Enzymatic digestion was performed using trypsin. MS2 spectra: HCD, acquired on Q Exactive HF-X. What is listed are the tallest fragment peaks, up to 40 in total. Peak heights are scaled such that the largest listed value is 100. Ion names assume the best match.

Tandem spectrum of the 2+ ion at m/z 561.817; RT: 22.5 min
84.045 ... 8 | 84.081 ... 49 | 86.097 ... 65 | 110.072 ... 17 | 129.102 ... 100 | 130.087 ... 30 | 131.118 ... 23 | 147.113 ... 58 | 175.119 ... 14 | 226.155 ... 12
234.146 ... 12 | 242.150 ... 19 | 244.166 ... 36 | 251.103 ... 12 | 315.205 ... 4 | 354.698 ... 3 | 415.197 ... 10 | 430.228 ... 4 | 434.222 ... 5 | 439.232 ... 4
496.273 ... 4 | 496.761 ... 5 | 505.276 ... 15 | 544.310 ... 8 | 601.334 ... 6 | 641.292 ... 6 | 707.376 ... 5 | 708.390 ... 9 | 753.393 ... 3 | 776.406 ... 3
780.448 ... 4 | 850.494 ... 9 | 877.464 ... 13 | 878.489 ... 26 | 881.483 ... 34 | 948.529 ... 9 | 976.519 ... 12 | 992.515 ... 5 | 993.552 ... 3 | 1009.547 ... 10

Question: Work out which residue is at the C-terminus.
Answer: K, lysine.

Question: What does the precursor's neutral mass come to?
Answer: Subtract 1.00728 from the m/z and multiply the result by 2: 1121.619 Da.

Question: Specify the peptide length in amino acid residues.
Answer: It contains 9 residues.

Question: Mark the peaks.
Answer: 147.113 = y1, 780.448 = y6, 881.483 = y7, 1009.547 = y8, 505.276 = y8++, 242.150 = b2, 776.406 = b6, 877.464 = b7, 439.232 = b7++, 976.519 = b8, 129.102 = y1-H2O, 130.087 = y1-NH3, 992.515 = y8-NH3, 496.273 = y8-H2O++, 496.761 = y8-NH3++, 430.228 = b7-H2O++, 315.205 = a3, 948.529 = a8, 84.045 = immonium Q-NH3, 84.081 = immonium K-NH3, 86.097 = immonium L/I

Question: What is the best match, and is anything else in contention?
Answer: IQTNRYTVK, confident, 99%

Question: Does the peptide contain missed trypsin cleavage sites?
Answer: The sequence shows 1: after R5.